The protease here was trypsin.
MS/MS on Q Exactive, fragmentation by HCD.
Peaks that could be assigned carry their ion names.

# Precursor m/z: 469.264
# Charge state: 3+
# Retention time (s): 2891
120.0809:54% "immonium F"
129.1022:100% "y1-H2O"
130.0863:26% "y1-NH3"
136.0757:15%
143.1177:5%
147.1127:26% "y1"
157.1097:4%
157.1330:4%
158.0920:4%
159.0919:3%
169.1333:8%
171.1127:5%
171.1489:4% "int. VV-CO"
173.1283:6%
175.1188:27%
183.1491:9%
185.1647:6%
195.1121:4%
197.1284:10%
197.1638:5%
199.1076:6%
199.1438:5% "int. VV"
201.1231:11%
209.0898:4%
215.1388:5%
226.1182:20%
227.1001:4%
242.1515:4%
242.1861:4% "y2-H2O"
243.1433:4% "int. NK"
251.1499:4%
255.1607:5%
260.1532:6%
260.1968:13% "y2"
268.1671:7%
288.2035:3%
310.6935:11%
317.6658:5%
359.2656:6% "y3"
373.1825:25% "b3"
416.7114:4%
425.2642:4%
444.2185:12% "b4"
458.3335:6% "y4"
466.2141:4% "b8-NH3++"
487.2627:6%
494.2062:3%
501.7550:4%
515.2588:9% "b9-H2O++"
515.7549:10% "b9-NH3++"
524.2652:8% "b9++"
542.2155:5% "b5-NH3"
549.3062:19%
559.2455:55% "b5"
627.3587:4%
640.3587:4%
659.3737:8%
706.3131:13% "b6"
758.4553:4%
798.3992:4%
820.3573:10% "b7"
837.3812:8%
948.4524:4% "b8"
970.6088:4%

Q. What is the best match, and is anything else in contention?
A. RTDADFNKVVLK, 99%

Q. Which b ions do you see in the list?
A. b3, b4, b5, b6, b7, b8 and b9.

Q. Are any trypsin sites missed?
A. The chain stayed uncut after R1 and K8, which makes 2.